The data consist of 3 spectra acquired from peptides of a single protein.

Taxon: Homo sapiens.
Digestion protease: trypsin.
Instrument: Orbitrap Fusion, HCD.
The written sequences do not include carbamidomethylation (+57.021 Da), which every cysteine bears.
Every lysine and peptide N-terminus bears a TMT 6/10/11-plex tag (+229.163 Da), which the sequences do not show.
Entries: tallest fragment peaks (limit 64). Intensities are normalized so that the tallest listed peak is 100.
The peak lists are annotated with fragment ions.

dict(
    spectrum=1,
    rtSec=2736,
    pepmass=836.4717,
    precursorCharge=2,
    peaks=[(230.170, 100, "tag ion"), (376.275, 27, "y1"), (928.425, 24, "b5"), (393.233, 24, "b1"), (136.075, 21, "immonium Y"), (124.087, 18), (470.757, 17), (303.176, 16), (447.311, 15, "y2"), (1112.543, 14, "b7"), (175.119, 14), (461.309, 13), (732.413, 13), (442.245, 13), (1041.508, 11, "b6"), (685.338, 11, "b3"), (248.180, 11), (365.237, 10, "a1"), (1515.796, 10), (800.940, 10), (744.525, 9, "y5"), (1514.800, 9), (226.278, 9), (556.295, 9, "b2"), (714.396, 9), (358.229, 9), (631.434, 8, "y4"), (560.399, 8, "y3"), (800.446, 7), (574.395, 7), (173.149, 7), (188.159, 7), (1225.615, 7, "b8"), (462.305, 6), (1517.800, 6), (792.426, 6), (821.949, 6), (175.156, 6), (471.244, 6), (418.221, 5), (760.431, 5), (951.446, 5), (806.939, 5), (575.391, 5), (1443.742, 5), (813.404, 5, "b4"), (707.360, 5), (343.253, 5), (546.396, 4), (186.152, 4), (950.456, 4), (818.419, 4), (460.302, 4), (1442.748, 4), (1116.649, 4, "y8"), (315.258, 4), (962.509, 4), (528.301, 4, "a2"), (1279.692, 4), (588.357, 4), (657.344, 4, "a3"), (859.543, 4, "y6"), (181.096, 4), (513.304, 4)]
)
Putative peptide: YYEQDLALAK
Assignment confidence: confident, 99%

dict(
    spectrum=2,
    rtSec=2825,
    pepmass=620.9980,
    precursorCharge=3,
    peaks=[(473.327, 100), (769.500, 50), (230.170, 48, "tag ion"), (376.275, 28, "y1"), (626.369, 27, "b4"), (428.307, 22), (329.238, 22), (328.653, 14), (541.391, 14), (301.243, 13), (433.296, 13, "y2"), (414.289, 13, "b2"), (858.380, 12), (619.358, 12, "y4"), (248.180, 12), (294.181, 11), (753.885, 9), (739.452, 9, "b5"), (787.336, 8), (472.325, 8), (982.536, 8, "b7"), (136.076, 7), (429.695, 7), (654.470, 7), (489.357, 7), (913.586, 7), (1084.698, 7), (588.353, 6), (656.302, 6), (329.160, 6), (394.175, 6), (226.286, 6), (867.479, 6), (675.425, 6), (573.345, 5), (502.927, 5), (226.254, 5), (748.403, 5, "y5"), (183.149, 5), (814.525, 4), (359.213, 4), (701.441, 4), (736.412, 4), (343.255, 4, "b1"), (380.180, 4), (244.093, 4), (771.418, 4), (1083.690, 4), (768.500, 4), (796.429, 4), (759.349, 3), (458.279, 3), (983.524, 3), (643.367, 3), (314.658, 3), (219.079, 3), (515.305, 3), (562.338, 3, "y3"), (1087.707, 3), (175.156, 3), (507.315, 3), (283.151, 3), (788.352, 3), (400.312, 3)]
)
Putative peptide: LAPDLQDMEGEGK
Assignment confidence: confident, 99%

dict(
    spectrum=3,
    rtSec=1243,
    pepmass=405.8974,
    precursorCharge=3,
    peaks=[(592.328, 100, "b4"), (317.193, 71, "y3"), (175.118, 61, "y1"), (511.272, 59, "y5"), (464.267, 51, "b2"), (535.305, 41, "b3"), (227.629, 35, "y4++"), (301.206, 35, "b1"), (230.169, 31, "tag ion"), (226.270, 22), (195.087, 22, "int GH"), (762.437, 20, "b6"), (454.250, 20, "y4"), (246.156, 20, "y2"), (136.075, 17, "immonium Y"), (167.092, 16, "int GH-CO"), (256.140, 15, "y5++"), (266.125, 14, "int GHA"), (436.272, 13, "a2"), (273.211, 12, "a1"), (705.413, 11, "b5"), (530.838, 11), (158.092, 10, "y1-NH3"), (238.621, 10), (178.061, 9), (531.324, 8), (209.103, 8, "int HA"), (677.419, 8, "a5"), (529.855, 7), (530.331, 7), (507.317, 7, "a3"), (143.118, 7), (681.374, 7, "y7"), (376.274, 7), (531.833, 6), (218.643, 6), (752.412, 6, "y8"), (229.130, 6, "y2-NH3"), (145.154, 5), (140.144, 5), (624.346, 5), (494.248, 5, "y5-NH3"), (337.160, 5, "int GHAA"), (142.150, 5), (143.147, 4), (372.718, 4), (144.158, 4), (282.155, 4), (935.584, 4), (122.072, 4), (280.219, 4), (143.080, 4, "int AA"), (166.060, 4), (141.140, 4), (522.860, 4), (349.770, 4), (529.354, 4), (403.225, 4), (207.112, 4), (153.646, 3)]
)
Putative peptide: AYAGLGHAAR
Assignment confidence: confident, 99%

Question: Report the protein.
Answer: Tetratricopeptide repeat protein 28 (TTC28, Q96AY4).